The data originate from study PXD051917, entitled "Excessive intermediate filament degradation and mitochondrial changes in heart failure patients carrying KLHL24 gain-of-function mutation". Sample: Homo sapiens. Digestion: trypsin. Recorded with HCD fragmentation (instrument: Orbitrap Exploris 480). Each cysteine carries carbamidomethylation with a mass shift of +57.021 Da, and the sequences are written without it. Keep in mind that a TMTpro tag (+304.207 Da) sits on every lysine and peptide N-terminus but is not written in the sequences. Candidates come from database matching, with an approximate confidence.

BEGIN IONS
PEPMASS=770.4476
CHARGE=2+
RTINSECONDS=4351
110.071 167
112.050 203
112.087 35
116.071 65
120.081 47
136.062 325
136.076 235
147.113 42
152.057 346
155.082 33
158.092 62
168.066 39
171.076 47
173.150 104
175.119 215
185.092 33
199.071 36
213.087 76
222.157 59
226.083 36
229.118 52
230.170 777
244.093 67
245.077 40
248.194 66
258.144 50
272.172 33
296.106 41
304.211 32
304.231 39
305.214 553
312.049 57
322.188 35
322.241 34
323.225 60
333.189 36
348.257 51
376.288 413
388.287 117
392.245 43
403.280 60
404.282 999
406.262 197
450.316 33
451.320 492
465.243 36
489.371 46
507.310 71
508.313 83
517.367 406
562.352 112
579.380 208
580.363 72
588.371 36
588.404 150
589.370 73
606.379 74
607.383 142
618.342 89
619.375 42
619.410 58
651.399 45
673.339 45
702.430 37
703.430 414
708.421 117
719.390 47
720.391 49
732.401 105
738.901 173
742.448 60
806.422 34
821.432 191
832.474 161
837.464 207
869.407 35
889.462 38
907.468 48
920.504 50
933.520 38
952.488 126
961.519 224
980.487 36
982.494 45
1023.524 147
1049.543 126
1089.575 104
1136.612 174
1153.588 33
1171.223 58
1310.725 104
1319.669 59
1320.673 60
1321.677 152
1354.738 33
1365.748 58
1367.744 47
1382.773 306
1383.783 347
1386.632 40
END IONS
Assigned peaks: b1+ = 404.28 | intact tag = 305.21 | y1+ = 451.32 | b4+ = 703.43 | a1+ = 376.29 | b2+ = 517.37 | b6+ = 961.52 | y2+ = 579.38 | y4+ = 837.46 | y7+ = 1136.61 | b5+ = 832.47 | b3+ = 588.40 | y6+ = 1023.52 | y5+ = 952.49 | y3+ = 708.42 | y2-NH3+ = 562.35 | b7+ = 1089.58 | a2+ = 489.37 | a6+ = 933.52
Candidate sequences:
#1 VIADEEQK 99%
Formula: C55[13C]14H116N12[15N]4O22
Calculated monoisotopic mass: 1538.8801 Da
Precursor error: +0.3 ppm
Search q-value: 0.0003
Protein match: Tripartite motif-containing protein 44 (TRIM44, Q96DX7)